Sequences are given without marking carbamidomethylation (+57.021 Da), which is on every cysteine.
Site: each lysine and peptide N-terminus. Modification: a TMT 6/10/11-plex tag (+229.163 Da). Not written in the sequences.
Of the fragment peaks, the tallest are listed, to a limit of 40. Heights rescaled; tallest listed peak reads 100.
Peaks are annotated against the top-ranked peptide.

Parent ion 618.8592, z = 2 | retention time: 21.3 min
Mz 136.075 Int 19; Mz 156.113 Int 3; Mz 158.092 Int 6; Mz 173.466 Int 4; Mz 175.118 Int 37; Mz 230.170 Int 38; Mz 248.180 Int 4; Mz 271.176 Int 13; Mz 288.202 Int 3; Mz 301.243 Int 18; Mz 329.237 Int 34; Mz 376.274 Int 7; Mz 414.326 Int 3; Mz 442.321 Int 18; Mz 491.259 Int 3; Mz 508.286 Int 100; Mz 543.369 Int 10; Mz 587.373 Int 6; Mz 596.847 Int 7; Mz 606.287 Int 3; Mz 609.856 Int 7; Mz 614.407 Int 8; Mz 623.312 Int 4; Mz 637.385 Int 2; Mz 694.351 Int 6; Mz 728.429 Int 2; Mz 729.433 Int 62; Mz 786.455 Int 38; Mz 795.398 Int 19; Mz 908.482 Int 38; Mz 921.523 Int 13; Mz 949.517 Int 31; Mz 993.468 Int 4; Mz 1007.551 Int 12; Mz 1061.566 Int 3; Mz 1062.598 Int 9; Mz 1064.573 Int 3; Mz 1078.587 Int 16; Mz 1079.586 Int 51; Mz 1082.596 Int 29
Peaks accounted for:
136.075: Y immonium
158.092: y1-NH3
175.118: y1
230.170: intact tag
271.176: y2-NH3
288.202: y2
301.243: a1
329.237: b1
414.326: a2
442.321: b2
491.259: y4-NH3
508.286: y4
543.369: b3
606.287: y5-NH3
609.856: parent-H2O^2+
614.407: b4
623.312: y5
694.351: y6
729.433: b5
786.455: b6
795.398: y7
908.482: y8
921.523: a7
949.517: b7
1062.598: b8
Proposed sequence: VITADGYLR (high, 99%)
Calculated monoisotopic mass: 1235.7077 Da | Precursor mass error: -3.1 ppm | Intensity explained: 78% | Backbone bonds with an ion: 8 of 8 | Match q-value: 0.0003 | Protein: FAD-binding PCMH-type domain-containing protein (CTHT_0069200, G0SH96) | Location: 282-290 | Species: Chaetomium thermophilum | Observed mass: 1235.704 Da | Stretches of unproven order: none

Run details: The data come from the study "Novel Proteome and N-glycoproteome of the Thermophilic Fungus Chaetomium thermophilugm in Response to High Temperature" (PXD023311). Organism of origin: Thermochaetoides thermophila. The digesting enzyme was trypsin. Setup: Q Exactive Plus, HCD.